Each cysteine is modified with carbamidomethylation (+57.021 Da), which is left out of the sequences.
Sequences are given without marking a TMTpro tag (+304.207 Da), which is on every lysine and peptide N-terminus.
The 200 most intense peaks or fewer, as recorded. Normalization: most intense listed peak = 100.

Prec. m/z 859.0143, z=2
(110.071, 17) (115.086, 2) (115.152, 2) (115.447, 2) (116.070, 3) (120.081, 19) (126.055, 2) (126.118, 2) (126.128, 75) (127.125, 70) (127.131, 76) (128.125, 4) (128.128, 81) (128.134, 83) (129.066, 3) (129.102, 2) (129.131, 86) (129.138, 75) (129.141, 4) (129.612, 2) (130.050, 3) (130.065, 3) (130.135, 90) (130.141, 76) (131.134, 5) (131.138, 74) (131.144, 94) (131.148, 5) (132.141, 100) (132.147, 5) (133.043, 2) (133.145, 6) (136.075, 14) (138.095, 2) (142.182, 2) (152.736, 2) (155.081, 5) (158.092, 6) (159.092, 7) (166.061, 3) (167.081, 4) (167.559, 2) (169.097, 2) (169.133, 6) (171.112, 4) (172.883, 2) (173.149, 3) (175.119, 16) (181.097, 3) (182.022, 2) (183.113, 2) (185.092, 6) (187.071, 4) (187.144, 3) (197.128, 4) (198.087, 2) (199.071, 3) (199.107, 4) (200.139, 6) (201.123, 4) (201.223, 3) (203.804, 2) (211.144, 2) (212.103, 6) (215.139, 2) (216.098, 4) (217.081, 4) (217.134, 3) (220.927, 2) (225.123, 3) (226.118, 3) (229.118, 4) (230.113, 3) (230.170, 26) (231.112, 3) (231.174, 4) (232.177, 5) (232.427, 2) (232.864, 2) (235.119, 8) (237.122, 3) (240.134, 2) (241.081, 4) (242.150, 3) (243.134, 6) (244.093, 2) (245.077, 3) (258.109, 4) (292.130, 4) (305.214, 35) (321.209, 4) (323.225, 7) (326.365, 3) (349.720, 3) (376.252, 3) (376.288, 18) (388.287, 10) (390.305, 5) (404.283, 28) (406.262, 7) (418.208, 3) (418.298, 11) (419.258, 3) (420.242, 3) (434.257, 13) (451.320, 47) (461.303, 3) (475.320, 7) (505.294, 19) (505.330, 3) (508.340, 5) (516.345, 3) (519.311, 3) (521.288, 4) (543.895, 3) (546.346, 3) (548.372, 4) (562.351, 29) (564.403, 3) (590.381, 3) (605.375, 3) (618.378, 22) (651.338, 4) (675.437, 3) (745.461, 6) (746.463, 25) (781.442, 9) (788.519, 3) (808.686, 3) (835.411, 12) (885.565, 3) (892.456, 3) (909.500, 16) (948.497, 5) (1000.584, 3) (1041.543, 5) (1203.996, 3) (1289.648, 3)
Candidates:
#1 EALYQMLLK 98%
Modified residues: only the fixed ones | Error: -0.0 ppm | Bonds covered: 7 of 8 | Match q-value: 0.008 | From protein: Tumor necrosis factor receptor superfamily member 10B (Tnfrsf10b, Q9QZM4) | Species: Mus musculus | Measured neutral mass: 1716.014 Da
Fragment annotation: 126.12 (tag reporter); 126.13 (tag reporter); 127.13 (tag reporter); 127.13 (tag reporter); 128.13 (tag reporter); 128.13 (tag reporter); 128.13 (tag reporter); 129.13 (tag reporter); 129.14 (tag reporter); 129.14 (tag reporter); 130.14 (tag reporter); 130.14 (tag reporter); 131.13 (tag reporter); 131.14 (tag reporter); 131.14 (tag reporter); 131.15 (tag reporter); 132.14 (tag reporter); 132.15 (tag reporter); 133.15 (tag reporter); 136.08 (Y immonium); 305.21 (intact tag); 406.26 (a1); 434.26 (b1); 451.32 (y1); 505.29 (b2); 564.40 (y2); 590.38 (a3); 618.38 (b3); 781.44 (b4); 909.50 (b5)

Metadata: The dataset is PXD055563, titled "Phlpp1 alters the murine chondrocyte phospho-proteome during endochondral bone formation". The sample originates from Mus musculus. Experimental condition: material: chondrocytes; extract: total protein (unenriched); fraction: 08. Protease used: trypsin. The experiment used Orbitrap Fusion Lumos as its mass spectrometer.